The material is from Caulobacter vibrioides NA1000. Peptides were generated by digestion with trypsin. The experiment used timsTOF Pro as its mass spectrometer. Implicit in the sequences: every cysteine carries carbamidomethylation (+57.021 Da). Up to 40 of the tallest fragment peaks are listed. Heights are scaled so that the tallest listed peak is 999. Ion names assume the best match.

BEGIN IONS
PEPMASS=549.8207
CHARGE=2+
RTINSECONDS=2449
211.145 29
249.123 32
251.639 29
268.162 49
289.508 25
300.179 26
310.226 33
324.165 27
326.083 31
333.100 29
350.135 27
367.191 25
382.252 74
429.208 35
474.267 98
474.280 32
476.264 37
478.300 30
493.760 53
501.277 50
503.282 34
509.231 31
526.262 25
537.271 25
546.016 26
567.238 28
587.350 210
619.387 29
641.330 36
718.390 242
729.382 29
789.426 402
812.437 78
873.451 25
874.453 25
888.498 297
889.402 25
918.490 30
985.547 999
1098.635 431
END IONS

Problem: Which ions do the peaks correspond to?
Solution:
474.27 y4
587.35 y5 +L
718.39 y6 +M
789.43 y7 +A
888.50 y8 +V
985.55 y9 +P
211.15 b2 +LP
1098.64 precursor
641.33 int PVAMLE

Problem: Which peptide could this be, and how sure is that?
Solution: {"LPVAMLEVAR": "near certain"}

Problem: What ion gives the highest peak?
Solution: What appears at m/z 985.547 is y9, namely the last 9 residues (PVAMLEVAR), charge 1+.

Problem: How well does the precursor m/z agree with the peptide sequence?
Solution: Error in ppm: +0.1 (calculated m/z 549.8206).

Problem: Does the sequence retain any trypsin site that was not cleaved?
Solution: Zero.